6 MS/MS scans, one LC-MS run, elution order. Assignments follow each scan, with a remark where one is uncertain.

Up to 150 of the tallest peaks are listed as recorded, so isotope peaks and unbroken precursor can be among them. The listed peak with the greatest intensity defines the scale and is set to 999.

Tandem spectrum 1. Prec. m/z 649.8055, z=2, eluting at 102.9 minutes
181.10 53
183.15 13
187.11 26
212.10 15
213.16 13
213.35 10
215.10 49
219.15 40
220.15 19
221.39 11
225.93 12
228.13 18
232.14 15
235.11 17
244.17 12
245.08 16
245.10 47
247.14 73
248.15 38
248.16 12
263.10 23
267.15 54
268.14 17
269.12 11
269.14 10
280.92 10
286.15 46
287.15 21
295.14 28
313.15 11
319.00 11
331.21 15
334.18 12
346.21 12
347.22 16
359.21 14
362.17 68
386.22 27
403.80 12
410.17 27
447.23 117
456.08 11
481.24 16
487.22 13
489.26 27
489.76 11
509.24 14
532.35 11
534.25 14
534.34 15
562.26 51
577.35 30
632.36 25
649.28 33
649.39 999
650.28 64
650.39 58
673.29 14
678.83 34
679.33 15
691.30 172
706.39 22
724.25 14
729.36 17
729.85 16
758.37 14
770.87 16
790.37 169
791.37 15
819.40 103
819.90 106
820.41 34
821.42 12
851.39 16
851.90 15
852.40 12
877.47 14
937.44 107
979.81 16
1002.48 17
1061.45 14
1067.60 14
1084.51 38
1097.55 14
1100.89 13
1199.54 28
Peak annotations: y4 = 447.23 | y5 +N[Deamidated] = 562.26 | y6 +E = 691.30 | y7 +V = 790.37 | y8 +F = 937.44 | y9 +F = 1084.51 | y10 +D = 1199.54 | b2 +VD = 215.10 | b3 +F = 362.17 | b4 +F = 509.24 | y6-18 = 673.29 | a2 = 187.11 | a3 = 334.18 | a4 = 481.24 | internal-FV-28 = 219.15 | internal-DF-28 = 235.11 | internal-EN[Deamidated] = 245.08 | internal-FV = 247.14 | internal-DF = 263.10 | internal-FF-28 = 267.15 | internal-FF = 295.14 | internal-DFF = 410.17 | y7 isotope = 791.37
Interpretation: VDFFVEN[Deamidated]GTNR [98%]
Precursor mass error: +2.0 ppm
Cleavages seen: 7 of 10
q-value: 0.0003
Protein match: D-alanine--D-alanine ligase (ddl, Q8KCR8)
Precursor neutral mass: 1297.596 Da

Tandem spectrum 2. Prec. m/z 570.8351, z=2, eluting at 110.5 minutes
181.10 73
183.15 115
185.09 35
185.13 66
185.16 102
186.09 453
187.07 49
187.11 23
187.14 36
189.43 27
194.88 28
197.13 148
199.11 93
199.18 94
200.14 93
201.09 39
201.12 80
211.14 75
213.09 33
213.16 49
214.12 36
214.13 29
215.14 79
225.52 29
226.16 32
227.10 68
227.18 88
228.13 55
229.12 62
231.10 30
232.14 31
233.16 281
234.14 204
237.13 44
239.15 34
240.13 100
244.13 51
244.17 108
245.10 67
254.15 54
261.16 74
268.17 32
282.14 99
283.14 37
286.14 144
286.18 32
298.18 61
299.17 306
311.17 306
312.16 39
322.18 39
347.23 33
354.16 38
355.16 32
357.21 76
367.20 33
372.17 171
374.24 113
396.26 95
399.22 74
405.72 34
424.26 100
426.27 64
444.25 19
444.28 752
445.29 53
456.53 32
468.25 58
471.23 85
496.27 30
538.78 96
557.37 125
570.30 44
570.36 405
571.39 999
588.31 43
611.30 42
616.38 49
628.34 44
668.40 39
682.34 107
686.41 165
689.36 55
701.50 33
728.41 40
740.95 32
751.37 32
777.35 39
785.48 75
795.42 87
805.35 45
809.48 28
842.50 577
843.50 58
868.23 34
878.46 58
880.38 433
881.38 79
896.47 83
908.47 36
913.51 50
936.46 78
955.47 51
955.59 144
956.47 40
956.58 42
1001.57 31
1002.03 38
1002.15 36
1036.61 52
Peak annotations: y2 +SK = 234.14 | y3 +I = 347.23 | y4 +P = 444.28 | y5 +I = 557.37 | y6 +E = 686.41 | y7 +V = 785.48 | y8 +G = 842.50 | y9 +I = 955.59 | b2 +NA = 186.09 | b3 +I = 299.17 | y4-18 = 426.27 | y6-18 = 668.40 | b3-17 = 282.14 | internal-GVE = 286.14 | internal-PIS = 298.18 | internal-IGVE = 399.22 | y4 isotope = 445.29 | y8 isotope = 843.50 | y9 isotope = 956.58
Interpretation: NAIGVEIPISK [99%]
Precursor mass error: +0.5 ppm
Cleavages seen: 8 of 10
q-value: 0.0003
Protein match: DNA translocase FtsK (ftsK, Q8KBK0)
Precursor neutral mass: 1139.656 Da

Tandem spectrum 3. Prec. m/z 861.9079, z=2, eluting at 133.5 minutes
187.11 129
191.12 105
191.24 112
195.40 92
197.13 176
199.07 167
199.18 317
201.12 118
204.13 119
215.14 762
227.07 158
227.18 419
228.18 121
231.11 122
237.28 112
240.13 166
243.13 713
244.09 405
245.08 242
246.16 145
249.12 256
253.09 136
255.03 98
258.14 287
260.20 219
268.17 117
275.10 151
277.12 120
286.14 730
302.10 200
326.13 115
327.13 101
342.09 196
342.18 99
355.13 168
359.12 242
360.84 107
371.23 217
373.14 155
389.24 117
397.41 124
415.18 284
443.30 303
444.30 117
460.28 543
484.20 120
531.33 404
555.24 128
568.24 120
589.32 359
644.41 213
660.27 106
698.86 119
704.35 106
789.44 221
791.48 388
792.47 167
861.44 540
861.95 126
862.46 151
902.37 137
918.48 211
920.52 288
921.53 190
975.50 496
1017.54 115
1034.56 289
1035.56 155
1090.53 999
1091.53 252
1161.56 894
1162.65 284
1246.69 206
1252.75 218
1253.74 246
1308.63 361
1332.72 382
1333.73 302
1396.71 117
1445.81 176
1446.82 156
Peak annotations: y2 +LK = 260.20 | y3 +E = 389.24 | y4 +A = 460.28 | y5 +E = 589.32 | y7 +SI = 789.44 | y8 +E = 918.48 | y9 +G = 975.50 | y10 +N[Deamidated] = 1090.53 | y11 +A = 1161.56 | y12 +F = 1308.63 | b3 +DGI = 286.14 | b4 +E = 415.18 | y3-18 = 371.23 | a3 = 258.14 | internal-AN[Deamidated]G = 244.09 | internal-N[Deamidated]GE = 302.10 | internal-AN[Deamidated]GE = 373.14 | y10 isotope = 1091.53
Interpretation: DGIEFAN[Deamidated]GESIEAELK [99%]
Precursor mass error: +1.0 ppm
Cleavages seen: 11 of 15
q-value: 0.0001
Protein match: Sulfide-quinone reductase, putative (CT0876, Q8KE17)
Precursor neutral mass: 1721.801 Da

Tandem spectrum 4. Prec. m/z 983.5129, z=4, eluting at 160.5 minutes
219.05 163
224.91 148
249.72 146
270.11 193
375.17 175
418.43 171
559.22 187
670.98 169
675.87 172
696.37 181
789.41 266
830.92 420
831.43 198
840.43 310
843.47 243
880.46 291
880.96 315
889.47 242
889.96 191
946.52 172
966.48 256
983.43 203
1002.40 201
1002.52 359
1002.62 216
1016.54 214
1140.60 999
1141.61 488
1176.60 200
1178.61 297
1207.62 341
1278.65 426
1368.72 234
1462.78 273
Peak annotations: y9 = 843.47 | y12 +PAE = 1140.60 | y14 +DL = 1368.72 | b13^2+ = 696.37 | b14 +A = 1462.78 | b15^2+ +D = 789.41 | b17^2+ +TV = 889.47 | b36^3+ = 1176.60 | b16-18^2+ = 830.92 | b17-18^2+ = 880.46 | b20-17^2+ = 1016.54 | b16-18^2+ isotope = 831.43 | b17-18^2+ isotope = 880.96 | y12 isotope = 1141.61
Interpretation: RPVPVAGSEFTLHADTVISATGQQVDLPAEAAAGIGVER picked at isotope +1 [55%]
Precursor neutral mass: 3930.022 Da (M+1 peak)

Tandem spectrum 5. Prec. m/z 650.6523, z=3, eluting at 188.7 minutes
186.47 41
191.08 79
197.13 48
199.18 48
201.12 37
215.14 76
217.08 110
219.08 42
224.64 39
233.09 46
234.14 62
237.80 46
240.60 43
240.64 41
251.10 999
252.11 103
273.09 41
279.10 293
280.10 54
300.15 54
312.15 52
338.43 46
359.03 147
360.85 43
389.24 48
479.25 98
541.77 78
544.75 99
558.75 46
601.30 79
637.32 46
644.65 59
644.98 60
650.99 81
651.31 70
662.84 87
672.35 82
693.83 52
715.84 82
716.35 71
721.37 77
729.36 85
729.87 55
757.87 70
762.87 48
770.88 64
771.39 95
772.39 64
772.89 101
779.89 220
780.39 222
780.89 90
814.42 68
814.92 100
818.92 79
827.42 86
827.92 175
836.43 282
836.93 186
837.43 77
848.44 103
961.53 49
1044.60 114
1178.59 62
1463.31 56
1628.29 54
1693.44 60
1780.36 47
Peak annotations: y2 +SK = 234.14 | y5 +GTS = 479.25 | y7 +EL = 721.37 | y10 +PII = 1044.60 | y13^2+ +D[Cation:Ca]LF = 729.36 | y14^2+ +T = 779.89 | y15^2+ +L = 836.43 | b2 +DY = 279.10 | y14-18^2+ = 770.88 | y15-18^2+ = 827.42 | y15-17^2+ = 827.92 | a2 = 251.10 | prec-18^3+ = 644.65 | internal-LT-18 = 197.13 | internal-LT = 215.14 | internal-ELG = 300.15 | a2 isotope = 252.11 | b2 isotope = 280.10 | prec-18^3+ isotope = 644.98 | y13^2+ isotope = 729.87 | y14-18^2+ isotope = 771.39 | y14^2+ isotope = 780.39 | y14^2+ 2nd isotope = 780.89 | y15^2+ isotope = 836.93 | y15^2+ 2nd isotope = 837.43
Interpretation: DYLTDLFPIIELGTSSK with a calcium ion in place of two protons (+37.947 Da); the site is not settled [40%]
Precursor neutral mass: 1948.935 Da

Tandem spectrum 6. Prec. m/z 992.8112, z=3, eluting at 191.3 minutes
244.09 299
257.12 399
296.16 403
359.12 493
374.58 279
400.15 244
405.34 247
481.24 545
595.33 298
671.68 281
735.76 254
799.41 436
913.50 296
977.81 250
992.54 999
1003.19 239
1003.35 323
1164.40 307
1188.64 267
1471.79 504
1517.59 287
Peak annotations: y7 = 799.41 | y10 +YIL = 1188.64 | b2 +NE = 244.09 | b3 +D = 359.12
Interpretation: NEDFIEHMFIASTHNYILFFTTAGR picked at isotope +2 [50%]; else NEDFIEHMFIASTHN[Deamidated]YILFFTTAGR picked at isotope +1 [10%]
Deamidation and a 13C precursor both add about 1 Da.
Precursor neutral mass: 2975.412 Da (M+2 peak)

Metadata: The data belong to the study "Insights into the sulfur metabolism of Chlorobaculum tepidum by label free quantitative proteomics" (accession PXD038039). The biological material was derived from Chlorobaculum tepidum TLS. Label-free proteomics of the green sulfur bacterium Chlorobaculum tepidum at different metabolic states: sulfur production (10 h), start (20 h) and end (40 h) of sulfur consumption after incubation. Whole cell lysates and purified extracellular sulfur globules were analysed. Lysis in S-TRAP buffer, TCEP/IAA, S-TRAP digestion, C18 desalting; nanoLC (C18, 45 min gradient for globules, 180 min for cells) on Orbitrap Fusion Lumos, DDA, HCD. Experimental condition: material: whole cell lysate; time: 20 hours post incubation. Digested with trypsin. The method of fragmentation was HCD.